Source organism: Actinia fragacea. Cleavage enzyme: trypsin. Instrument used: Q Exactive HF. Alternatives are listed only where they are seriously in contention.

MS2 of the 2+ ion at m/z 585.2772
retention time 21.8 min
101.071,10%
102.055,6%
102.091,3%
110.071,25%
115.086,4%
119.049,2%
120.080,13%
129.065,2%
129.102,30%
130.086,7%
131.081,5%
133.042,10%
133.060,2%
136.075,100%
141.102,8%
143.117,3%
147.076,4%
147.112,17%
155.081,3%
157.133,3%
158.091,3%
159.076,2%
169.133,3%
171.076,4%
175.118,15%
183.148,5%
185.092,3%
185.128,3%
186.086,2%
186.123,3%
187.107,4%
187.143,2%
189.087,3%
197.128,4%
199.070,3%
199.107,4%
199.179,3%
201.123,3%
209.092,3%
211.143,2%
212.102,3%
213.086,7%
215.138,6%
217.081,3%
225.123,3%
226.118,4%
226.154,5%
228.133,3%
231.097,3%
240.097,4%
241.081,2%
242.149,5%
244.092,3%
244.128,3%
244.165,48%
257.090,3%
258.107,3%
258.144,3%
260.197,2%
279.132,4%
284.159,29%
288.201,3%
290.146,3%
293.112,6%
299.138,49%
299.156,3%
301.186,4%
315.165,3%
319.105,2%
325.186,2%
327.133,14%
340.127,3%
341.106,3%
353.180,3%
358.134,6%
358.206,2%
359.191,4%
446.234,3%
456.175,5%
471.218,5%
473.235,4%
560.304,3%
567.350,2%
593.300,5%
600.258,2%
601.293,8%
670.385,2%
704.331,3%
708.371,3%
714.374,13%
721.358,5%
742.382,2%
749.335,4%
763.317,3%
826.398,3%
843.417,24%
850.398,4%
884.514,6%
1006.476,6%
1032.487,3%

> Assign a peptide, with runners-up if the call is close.
  YYEIQNDPK - confident

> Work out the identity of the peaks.
y1 (147.112), y2 (244.165), y3 (359.191), y4 (473.235), y5 (601.293), y6 (714.374), y7 (843.417), y8 (1006.476), b2 (327.133), b3 (456.175), y1-H2O (129.102), y1-NH3 (130.086), y2-H2O (226.154), y7-NH3 (826.398), a2 (299.138), internal DP-CO (185.092), internal DP (213.086), internal IQ (242.149), internal YE (293.112), internal QND (358.134), internal IQND (471.218), imm Q (101.071), imm E (102.055), imm Y (136.075)

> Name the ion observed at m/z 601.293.
At m/z 601.293 the ion is y5, which denotes the last 5 residues (QNDPK), charge 1+.

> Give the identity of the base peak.
m/z 136.075: imm Y, the immonium ion of tyrosine.

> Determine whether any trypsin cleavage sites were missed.
There are none.

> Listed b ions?
b2 and b3.